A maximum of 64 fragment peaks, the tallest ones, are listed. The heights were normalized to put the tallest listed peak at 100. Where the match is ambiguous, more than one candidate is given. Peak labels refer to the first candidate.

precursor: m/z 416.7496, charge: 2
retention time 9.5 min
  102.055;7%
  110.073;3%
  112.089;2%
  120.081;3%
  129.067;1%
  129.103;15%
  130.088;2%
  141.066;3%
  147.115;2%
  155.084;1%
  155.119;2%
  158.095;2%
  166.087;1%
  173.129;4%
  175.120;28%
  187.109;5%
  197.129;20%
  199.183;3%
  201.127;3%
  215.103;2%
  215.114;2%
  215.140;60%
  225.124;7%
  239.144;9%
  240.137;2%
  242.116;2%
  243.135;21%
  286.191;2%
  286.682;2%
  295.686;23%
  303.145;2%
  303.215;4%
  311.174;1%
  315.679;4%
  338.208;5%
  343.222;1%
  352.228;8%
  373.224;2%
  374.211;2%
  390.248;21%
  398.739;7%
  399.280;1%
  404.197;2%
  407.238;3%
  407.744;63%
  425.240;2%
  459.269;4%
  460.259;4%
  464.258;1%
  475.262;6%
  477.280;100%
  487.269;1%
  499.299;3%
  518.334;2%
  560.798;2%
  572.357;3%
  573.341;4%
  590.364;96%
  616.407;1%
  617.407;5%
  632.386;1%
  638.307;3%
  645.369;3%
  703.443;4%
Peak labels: y1+ +R (175.120) | y2+ +K (303.215) | y3+ +S (390.248) | y4+ +S (477.280) | y4++ (239.144) | y5+ +L (590.364) | y5++ (295.686) | y6+ +L (703.443) | y6++ (352.228) | b2+ +EL (243.135) | y1-NH3+ (158.095) | y2-NH3+ (286.191) | y3-NH3+ (373.224) | y4-H2O+ (459.269) | y5-H2O+ (572.357) | y5-NH3+ (573.341) | y5-H2O++ (286.682) | y6-H2O++ (343.222) | b2-H2O+ (225.124) | b3-H2O+ (338.208) | b4-H2O+ (425.240) | a1+ (102.055) | a2+ (215.140) | precursor-H2O++ (407.744)
Best candidate: ELLSSKR [very strong, 99%]
Modified residues: none | Chemical formula: C35H65N11O12 | Calculated monoisotopic mass: 831.4814 Da | Intensity explained: 78% | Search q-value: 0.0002 | Observed mass: 831.485 Da | Residues the ladder does not order: none

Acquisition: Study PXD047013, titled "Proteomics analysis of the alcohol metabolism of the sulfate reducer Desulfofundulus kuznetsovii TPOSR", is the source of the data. This one is from Desulfofundulus sp. TPOSR. Conditions of this sample: strain: TPOSR (DSM 110707); genome: GCF_011393055.1; material: cells; treatment: lactate (20 mM) as electron donor; time: mid-exponential phase. Proteins were digested with trypsin. Precursors were fragmented using HCD; instrument: Orbitrap Exploris 480.